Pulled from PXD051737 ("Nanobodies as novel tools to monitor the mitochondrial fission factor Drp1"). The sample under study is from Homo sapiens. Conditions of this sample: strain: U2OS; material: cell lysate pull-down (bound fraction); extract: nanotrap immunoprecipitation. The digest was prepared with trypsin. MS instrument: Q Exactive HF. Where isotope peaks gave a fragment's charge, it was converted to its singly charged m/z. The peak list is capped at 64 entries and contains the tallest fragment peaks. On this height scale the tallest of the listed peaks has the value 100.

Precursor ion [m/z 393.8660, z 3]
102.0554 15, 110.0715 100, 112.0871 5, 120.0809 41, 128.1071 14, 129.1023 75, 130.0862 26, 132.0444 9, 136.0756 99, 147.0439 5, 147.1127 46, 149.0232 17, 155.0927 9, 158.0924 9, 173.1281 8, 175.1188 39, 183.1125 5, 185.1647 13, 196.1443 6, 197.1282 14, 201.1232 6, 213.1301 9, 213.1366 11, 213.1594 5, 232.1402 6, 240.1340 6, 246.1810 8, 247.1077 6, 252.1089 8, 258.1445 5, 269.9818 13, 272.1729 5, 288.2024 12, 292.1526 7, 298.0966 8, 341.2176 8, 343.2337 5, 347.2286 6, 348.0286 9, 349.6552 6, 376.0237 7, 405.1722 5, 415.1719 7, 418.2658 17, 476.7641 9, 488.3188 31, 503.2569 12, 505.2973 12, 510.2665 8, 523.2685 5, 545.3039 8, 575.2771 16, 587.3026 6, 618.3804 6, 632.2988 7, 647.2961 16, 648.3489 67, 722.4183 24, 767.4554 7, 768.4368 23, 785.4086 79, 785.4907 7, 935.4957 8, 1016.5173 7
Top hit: YNHM(ox)LSATVK (confident)
Molecular formula: C51H82N14O16S
Calculated monoisotopic mass: 1178.5754 Da
Precursor mass error: +0.7 ppm
Explained intensity: 38%
Bonds covered: 8 of 9
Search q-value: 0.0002
Organism: Homo sapiens
Neutral mass: 1178.576 Da
Labelled peaks:
147.1127: y1
246.1810: y2
347.2286: y3
418.2658: y4
505.2973: y5
618.3804: y6
1016.5173: y9
415.1719: b3
129.1023: y1-H2O
130.0862: y1-NH3
201.1232: y4-NH3²⁺
110.0715: imm H
136.0756: imm Y